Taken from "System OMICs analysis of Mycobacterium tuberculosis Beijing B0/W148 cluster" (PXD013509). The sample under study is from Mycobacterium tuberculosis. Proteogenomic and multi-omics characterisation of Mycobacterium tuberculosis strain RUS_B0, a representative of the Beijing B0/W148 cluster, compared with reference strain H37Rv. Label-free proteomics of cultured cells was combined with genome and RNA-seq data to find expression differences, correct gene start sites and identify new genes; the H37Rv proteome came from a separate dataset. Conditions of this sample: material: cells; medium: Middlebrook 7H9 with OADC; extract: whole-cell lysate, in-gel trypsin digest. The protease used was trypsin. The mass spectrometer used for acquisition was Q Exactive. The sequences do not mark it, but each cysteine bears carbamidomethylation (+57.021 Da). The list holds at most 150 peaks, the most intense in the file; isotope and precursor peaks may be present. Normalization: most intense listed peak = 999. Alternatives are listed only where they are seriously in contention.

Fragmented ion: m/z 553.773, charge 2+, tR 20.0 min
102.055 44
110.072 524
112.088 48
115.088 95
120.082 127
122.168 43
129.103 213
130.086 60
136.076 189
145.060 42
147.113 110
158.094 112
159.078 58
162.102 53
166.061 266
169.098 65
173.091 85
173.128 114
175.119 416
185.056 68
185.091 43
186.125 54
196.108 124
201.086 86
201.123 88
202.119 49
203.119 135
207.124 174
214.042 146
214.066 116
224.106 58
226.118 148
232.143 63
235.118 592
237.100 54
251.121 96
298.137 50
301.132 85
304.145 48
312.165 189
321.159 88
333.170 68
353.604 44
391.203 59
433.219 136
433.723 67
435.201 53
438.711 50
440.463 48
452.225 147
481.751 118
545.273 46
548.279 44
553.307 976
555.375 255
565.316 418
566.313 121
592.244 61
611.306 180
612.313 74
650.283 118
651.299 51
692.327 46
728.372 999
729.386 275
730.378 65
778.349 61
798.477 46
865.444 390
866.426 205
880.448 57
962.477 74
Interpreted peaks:
ion	m/z
y1 +R	175.119
y3 +NY	452.225
y4 +L	565.316
y5 +Y	728.372
y6++ +H	433.219
y7 +P	962.477
y7++	481.751
b2 +GS	145.060
y1-NH3	158.094
y2-NH3	321.159
y3-NH3	435.201
y4-NH3	548.279
b3-H2O	224.106
int(SP)	185.091
int(PH-CO)	207.124
int(PH)	235.118
imm(H)	110.072
imm(R-NH3)	112.088
imm(Y)	136.076
y6++ iso1	433.723
Potential peptides:
* GSPHYLNYR (confidence 0.99)
PTMs: none
Molecular formula: C50H71N15O14
Monoisotopic mass: 1105.5305 Da
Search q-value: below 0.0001
Order not shown by the fragments: G1-S2, N7-Y8